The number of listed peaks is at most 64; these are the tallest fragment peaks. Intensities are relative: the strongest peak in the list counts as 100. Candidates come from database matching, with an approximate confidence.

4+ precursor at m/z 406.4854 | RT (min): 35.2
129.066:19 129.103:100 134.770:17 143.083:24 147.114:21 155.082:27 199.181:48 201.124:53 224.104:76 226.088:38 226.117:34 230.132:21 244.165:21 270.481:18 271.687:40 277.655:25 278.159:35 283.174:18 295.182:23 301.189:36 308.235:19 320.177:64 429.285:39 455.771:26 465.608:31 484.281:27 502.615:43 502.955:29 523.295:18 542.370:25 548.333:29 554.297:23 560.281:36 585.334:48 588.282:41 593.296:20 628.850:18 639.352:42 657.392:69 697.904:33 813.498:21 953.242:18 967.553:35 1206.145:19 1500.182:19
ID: VEGELKGPGVDIKGPK - 99%
Molecular formula: C72H123N19O23
Error: +5.3 ppm
Bond coverage: 11 of 15
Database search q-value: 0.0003
Protein: Neuroblast differentiation-associated protein AHNAK (AHNAK, A0ABM5F573)
Protein positions: 638-653
Precursor neutral mass: 1621.912 Da
Order not shown by the fragments: V1-E2, G3-L5, G9-V10
Peak labels: 129.103 is y1-H2O, 147.114 is y1, 201.124 is a2, 244.165 is y2, 271.687 is y5++, 301.189 is y3, 320.177 is b6-NH3++, 429.285 is y4, 455.771 is y9++, 465.608 is y14+++, 484.281 is y10++, 542.370 is y5, 548.333 is y11++, 657.392 is y6, 697.904 is y14++, 813.498 is y8, 967.553 is y10

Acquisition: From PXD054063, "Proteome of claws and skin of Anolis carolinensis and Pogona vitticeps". Species listed for the study: Anolis carolinensis and Pogona vitticeps. Conditions of this sample: material: back skin. Enzymatic digestion was performed using trypsin. Data were collected with HCD fragmentation on Orbitrap Exploris 480.